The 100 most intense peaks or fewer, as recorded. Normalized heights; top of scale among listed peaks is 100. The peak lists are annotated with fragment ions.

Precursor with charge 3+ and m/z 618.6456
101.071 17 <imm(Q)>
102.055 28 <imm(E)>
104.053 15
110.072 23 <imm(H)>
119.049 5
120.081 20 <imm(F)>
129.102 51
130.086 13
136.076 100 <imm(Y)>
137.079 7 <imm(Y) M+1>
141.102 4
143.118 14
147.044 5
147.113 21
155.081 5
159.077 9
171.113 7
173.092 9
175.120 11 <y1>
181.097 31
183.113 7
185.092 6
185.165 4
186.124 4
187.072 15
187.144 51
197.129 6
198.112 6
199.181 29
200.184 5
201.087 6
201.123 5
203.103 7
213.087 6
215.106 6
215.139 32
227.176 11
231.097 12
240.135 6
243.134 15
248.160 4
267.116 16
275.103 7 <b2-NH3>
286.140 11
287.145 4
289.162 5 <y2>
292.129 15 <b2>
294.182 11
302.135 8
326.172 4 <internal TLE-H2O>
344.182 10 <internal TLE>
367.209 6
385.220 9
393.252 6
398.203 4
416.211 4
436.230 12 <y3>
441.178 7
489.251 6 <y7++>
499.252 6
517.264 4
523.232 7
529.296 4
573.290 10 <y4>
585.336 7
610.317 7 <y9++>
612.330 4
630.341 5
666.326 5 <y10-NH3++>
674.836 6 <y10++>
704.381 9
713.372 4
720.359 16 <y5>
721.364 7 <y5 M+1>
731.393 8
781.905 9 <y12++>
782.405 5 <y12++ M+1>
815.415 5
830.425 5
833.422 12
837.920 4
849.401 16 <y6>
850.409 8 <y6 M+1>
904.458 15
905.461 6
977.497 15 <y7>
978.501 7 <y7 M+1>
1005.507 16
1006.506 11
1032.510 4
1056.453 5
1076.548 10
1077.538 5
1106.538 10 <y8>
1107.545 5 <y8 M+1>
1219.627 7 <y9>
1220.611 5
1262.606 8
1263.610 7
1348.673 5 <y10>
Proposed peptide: YQTLELEKEFHFNR
How sure: 0.99
Modified residues: none
Elemental formula: C85H124N22O25
Monoisotopic mass: 1852.9108 Da
Share of listed intensity explained: 37%
Residues the ladder does not order: Y1-Q2, T3-L4

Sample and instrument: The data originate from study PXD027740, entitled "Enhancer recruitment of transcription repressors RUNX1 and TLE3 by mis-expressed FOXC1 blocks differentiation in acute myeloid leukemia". The sample under study is from Homo sapiens. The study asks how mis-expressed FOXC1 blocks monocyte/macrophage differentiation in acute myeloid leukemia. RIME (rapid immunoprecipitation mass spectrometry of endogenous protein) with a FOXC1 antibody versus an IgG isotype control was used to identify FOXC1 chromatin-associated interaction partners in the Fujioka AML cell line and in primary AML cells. Proteins were digested with trypsin. Note that the data were acquired on Q Exactive with HCD fragmentation.